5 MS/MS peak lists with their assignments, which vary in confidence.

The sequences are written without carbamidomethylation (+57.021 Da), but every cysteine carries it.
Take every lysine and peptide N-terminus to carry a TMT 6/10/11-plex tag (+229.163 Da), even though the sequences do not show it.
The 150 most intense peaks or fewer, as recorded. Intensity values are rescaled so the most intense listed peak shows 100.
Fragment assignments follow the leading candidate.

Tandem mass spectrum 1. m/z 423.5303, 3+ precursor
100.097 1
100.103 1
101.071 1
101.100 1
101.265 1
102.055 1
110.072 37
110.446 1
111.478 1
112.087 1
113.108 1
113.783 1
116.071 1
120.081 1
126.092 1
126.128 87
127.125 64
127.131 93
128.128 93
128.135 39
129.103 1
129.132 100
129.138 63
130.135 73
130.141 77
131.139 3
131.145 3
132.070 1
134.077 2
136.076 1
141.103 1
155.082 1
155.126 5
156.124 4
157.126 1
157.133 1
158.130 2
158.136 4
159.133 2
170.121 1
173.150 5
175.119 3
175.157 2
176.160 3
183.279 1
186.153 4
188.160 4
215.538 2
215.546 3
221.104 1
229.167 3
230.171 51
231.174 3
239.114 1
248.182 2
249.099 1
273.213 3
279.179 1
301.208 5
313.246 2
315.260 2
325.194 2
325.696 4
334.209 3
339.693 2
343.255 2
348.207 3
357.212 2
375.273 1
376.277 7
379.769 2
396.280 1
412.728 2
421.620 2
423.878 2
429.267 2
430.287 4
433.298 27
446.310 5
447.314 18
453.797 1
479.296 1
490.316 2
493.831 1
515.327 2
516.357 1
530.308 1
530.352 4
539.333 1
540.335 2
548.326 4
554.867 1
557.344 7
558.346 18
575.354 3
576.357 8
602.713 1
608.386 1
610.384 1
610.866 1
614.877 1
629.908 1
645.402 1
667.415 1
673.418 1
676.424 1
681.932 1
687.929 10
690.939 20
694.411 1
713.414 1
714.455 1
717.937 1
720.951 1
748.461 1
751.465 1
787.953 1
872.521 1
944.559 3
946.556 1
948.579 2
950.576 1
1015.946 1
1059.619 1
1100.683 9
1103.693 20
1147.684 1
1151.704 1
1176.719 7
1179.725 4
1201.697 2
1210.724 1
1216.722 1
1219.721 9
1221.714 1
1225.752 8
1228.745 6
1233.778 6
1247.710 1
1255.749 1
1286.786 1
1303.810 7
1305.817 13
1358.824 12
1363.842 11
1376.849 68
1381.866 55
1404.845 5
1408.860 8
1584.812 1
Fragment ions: -
Interpretation: no reliable match

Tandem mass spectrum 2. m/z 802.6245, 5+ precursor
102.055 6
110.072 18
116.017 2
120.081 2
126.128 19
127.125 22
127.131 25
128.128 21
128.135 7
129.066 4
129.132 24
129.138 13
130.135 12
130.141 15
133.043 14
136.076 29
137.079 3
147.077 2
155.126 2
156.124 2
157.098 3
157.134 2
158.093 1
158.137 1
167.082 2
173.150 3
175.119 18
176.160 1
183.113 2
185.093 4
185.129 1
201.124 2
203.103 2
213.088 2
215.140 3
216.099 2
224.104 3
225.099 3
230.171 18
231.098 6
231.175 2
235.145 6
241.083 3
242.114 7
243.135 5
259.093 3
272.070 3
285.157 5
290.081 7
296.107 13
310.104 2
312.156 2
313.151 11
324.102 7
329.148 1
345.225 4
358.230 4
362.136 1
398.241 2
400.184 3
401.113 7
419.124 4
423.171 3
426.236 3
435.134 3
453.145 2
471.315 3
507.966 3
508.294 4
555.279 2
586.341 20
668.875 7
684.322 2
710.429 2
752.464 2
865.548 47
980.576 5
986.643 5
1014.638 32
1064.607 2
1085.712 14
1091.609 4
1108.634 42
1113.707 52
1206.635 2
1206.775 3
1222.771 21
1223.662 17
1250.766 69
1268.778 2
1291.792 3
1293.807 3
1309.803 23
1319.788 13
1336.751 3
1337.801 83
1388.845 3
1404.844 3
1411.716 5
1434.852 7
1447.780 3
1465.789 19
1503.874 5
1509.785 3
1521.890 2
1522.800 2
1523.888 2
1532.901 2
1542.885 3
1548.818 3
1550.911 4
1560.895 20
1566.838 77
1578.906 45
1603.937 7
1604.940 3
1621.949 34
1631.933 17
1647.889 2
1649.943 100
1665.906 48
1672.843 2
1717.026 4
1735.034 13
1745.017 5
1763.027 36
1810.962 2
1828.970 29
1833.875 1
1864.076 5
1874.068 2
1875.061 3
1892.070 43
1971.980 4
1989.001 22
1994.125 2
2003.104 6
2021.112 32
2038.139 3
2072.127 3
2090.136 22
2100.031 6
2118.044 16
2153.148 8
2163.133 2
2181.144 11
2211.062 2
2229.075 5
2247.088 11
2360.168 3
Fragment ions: 175.119 y1+, 345.225 y3+, 508.294 y4+, 865.548 y5+, 980.576 y6+, 1108.634 y7+, 1223.662 y8+, 1336.751 y9+, 668.875 y9++, 1465.789 y10+, 1566.838 y11+, 1665.906 y12+, 1828.970 y13+, 1989.001 y14+, 2118.044 y15+, 2247.088 y16+, 2360.168 y17+, 358.230 b2+, 471.315 b3+, 586.341 b4+, 1014.638 b6+, 1113.707 b7+, 1250.766 b8+, 1337.801 b9+, 1434.852 b10+, 1521.890 b11+, 507.966 b11+++, 1578.906 b12+, 1649.943 b13+, 1763.027 b14+, 1892.070 b15+, 2021.112 b16+, 2181.144 b17+, 158.093 y1-NH3+, 1091.609 y7-NH3+, 1206.635 y8-NH3+, 1447.780 y10-H2O+, 1548.818 y11-H2O+, 1647.889 y12-H2O+, 1810.962 y13-H2O+, 1971.980 y14-NH3+, 2100.031 y15-H2O+, 2229.075 y16-H2O+, 1319.788 b9-H2O+, 1503.874 b11-H2O+, 1560.895 b12-H2O+, 1631.933 b13-H2O+, 1745.017 b14-H2O+, 1874.068 b15-H2O+, 2003.104 b16-H2O+, 2163.133 b17-H2O+, 986.643 a6+, 1085.712 a7+, 1222.771 a8+, 1309.803 a9+, 1550.911 a12+, 1621.949 a13+, 1735.034 a14+, 1864.076 a15+, 2153.148 a17+, 129.066 int(GA), 157.098 int(SP-CO), 157.134 int(AI-CO), 167.082 int(SP-H2O), 183.113 int(VT-H2O), 185.093 int(SP), 185.129 int(AI), 201.124 int(VT), 203.103 int(TE-CO), 213.088 int(TE-H2O), 215.140 int(LE-CO), 216.099 int(SGA), 224.104 int(PSG-H2O), 225.099 int(HS), 231.098 int(TE), 241.083 int(EE-H2O), 242.114 int(PSG), 243.135 int(LE), 259.093 int(EE), 272.070 int(EC-H2O), 290.081 int(EC), 296.107 int(CY-CO), 313.151 int(PSGA), 324.102 int(CY), 329.148 int(SPSG), 401.113 int(EEC-H2O), 419.124 int(EEC), 423.171 int(CYV), 426.236 int(PSGAL), 435.134 int(ECY-H2O), 453.145 int(ECY), 555.279 int(PSGALE), 102.055 imm. E, 110.072 imm. H, 133.043 imm. C(cam), 136.076 imm. Y, 230.171 intact tag, 126.128 reporter, 127.125 reporter, 127.131 reporter, 128.128 reporter, 128.135 reporter, 129.132 reporter, 129.138 reporter, 130.135 reporter, 130.141 reporter, 137.079 imm. Y 13C, 231.175 intact tag 13C
Interpretation: GAIDAKVHSPSGALEECYVTEIDQDKYAVR
Reliability: 99%
Competing matches: n/a

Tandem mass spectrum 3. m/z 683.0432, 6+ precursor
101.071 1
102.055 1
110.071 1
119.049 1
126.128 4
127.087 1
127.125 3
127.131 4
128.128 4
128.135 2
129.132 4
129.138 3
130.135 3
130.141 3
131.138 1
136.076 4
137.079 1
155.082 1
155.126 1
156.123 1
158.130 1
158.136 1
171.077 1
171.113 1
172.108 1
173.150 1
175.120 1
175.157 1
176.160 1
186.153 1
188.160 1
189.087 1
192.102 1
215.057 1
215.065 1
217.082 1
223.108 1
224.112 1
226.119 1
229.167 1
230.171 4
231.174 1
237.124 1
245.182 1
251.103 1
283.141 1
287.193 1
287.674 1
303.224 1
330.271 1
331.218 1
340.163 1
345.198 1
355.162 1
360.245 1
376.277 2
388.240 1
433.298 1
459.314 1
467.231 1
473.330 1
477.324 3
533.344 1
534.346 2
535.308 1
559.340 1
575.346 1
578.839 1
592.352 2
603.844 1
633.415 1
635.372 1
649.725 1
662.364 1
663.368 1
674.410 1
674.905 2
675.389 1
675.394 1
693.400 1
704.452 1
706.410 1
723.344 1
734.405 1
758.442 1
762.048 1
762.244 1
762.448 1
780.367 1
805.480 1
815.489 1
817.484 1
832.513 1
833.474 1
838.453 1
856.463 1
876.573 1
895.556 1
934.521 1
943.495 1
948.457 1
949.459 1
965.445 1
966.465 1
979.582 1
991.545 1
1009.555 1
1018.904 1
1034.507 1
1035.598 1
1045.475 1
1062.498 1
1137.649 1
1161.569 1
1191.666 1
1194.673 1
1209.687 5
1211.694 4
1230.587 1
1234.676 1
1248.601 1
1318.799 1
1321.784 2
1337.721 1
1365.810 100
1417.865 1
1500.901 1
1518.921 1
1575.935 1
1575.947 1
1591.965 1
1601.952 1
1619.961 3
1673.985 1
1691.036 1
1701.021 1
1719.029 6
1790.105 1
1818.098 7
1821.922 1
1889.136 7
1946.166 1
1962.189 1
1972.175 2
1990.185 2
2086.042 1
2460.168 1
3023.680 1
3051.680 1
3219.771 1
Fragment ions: 376.277 y1+, 477.324 y2+, 592.352 y3+, 693.400 y4+, 856.463 y5+, 943.495 y6+, 1821.922 y14+, 345.198 b1+, 817.484 b3+, 1318.799 b6+, 1417.865 b7+, 1518.921 b8+, 1619.961 b9+, 1719.029 b10+, 1818.098 b11+, 1889.136 b12+, 1990.185 b13+, 3051.680 b23+, 459.314 y2-H2O+, 287.674 y3-H2O++, 675.394 y4-H2O+, 838.453 y5-H2O+, 2086.042 y17-H2O+, 1500.901 b8-H2O+, 1601.952 b9-H2O+, 1701.021 b10-H2O+, 1972.175 b13-H2O+, 1591.965 a9+, 1691.036 a10+, 1790.105 a11+, 1962.189 a13+, 3023.680 a23+, 283.141 int(PGQ), 340.163 int(PGQG), 355.162 int(PQE), 723.344 int(PDRPQE), 101.071 imm. Q, 102.055 imm. E, 136.076 imm. Y, 230.171 intact tag, 126.128 reporter, 127.125 reporter, 127.131 reporter, 128.128 reporter, 128.135 reporter, 129.132 reporter, 129.138 reporter, 130.135 reporter, 130.141 reporter, 131.138 reporter, 137.079 imm. Y 13C, 231.174 intact tag 13C
Interpretation: DKDGSKVTTVVATPGQGPDRPQEVSYTDTK
Reliability: 90%
Competing matches: n/a

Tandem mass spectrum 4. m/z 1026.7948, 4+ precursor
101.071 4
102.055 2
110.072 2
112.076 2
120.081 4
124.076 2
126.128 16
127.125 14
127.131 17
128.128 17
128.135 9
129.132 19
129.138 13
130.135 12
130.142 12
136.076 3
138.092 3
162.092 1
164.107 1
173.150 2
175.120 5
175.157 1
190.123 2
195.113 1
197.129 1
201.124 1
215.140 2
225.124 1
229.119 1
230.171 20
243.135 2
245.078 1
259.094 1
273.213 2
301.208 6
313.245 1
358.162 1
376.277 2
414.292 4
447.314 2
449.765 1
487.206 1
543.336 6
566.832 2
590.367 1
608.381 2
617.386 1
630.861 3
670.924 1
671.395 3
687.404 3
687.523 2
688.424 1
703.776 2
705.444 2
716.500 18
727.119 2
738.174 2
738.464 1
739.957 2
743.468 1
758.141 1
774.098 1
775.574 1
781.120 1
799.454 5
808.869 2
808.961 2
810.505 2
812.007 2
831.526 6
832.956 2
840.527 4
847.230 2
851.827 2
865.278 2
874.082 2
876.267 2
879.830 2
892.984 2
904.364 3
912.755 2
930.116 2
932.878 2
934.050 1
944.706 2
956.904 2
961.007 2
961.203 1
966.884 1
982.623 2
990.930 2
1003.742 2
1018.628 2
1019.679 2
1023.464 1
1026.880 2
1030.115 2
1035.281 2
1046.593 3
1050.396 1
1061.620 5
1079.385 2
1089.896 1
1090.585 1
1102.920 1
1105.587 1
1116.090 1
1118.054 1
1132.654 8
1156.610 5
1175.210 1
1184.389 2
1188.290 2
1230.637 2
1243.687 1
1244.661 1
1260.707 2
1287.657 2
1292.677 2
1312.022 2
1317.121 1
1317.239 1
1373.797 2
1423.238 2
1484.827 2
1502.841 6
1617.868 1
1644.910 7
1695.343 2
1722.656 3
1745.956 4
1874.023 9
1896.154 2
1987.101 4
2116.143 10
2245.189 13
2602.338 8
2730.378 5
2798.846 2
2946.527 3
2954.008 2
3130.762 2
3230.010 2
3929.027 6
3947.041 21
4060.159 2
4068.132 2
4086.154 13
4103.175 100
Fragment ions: 175.120 y1+, 716.500 y4+, 831.526 y5+, 1061.620 y7+, 1132.654 y8+, 566.832 y8++, 1260.707 y9+, 630.861 y9++, 1373.797 y10+, 687.404 y10++, 1502.841 y11+, 1617.868 y12+, 1116.090 y17++, 1230.637 y19++, 301.208 b1+, 414.292 b2+, 543.336 b3+, 671.395 b4+, 799.454 b5+, 1156.610 b8+, 1287.657 b9+, 1644.910 b10+, 1745.956 b11+, 1874.023 b12+, 1987.101 b13+, 2116.143 b14+, 2245.189 b15+, 2602.338 b18+, 1243.687 y9-NH3+, 1484.827 y11-H2O+, 1292.677 b18-H2O++, 273.213 a1+, 358.162 int(VEE), 487.206 int(ELED), 101.071 imm. Q, 102.055 imm. E, 230.171 intact tag, 126.128 reporter, 127.125 reporter, 127.131 reporter, 128.128 reporter, 128.135 reporter, 129.132 reporter, 129.138 reporter, 130.135 reporter, 130.142 reporter
Interpretation: ALEQQVEEMKTQLEELEDELQATEDAKLR
Reliability: 99%
Competing matches: n/a

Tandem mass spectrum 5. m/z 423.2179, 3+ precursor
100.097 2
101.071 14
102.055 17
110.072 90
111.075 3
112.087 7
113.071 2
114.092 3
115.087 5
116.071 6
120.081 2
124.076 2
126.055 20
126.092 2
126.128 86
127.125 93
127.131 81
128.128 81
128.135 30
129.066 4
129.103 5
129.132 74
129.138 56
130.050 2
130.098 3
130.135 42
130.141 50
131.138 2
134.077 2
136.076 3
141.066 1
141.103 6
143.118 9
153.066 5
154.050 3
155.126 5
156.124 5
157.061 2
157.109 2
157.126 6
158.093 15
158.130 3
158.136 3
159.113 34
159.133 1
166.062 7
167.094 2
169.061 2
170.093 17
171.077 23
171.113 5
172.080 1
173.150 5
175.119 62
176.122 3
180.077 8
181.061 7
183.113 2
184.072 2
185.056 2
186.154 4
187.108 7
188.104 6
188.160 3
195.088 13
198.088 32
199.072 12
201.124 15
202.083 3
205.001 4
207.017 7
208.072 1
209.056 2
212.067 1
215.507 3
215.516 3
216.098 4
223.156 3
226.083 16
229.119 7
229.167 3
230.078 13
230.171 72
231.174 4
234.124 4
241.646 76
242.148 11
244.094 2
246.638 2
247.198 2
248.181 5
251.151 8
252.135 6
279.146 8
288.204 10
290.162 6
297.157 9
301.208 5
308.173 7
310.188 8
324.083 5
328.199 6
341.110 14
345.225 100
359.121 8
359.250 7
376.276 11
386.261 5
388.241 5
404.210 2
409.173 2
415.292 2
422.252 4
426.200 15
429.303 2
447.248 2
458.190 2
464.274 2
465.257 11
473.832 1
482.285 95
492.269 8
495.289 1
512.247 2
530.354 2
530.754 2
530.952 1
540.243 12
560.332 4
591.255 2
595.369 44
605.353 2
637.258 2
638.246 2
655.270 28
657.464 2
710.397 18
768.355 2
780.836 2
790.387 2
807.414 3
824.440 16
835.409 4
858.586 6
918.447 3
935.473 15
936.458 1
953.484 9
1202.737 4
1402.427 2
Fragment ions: -
Interpretation: no reliable match

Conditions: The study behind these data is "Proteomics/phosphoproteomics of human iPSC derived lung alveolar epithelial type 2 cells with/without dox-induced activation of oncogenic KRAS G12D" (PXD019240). Organism(s): Homo sapiens. Proteolysis was carried out with trypsin. The instrument in this experiment was Q Exactive HF-X. The peak lists were processed by MaxQuant, which moves fragments of known charge to their 1+ m/z.